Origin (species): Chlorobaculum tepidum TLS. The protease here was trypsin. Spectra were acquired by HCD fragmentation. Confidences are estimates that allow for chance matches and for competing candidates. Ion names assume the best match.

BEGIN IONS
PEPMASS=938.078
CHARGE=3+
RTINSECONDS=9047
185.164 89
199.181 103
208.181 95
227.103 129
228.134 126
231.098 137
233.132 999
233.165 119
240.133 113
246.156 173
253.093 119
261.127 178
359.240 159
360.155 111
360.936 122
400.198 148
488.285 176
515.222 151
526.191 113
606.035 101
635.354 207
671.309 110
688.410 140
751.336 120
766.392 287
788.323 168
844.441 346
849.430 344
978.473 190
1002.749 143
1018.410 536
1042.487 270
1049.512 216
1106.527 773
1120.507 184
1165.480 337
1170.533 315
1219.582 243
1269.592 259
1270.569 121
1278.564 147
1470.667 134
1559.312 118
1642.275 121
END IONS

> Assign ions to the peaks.
246.16: y2 +AR
359.24: y3 +I
488.29: y4 +E
635.35: y5 +F
766.39: y6 +M
1170.53: y10
400.20: b3 +YVH
515.22: b4 +D
788.32: b7 +TGD
1018.41: b9 +TE
1165.48: b10 +F
1278.56: b11 +L
849.43: y7-CH4SO
978.47: y8-CH4SO
1049.51: y9-CH4SO
1106.53: y10-CH4SO
1269.59: y11-CH4SO
1470.67: y13-CH4SO

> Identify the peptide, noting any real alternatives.
YVHDTGDTEFLNSYGAEM(+15.99)MFEIAR
ID confidence: good, 95%
Close rivals: none

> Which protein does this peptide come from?
Hydrolase, haloacid dehalogenase-like family (CT1315, Q8KCU5), residues 701 to 724.

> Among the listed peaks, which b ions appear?
b3, b4, b7, b9, b10 and b11.

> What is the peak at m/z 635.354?
The peak at m/z 635.354 comes from y5, that is, the last 5 residues (FEIAR), charge 1+.